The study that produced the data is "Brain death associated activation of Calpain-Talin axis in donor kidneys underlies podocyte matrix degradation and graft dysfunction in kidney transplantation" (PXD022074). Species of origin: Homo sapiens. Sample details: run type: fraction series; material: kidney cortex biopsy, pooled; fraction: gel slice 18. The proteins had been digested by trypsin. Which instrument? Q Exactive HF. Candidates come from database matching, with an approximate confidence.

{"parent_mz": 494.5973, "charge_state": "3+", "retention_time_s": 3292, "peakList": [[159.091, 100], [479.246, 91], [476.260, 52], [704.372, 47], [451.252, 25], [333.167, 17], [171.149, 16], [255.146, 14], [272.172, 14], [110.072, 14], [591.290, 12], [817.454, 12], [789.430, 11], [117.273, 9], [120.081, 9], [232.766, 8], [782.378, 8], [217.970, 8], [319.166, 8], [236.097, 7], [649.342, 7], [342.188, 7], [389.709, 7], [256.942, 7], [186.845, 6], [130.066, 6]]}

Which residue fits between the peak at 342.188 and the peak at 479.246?
Spacing 137.058 -> histidine (H), residue mass 137.059.

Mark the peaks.
159.091 = immonium W; 479.246 = b4; 476.260 = y4; 704.372 = y6; 451.252 = a4; 333.167 = b5++; 255.146 = y2-NH3; 272.172 = y2; 110.072 = immonium H; 591.290 = y5; 817.454 = y7; 120.081 = immonium F; 342.188 = b3; 389.709 = b6++

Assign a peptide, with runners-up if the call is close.
RGQHWLLDGFPR
Match probability: 99%
Alternative assignments: none in contention

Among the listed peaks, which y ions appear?
y2, y4, y5, y6 and y7.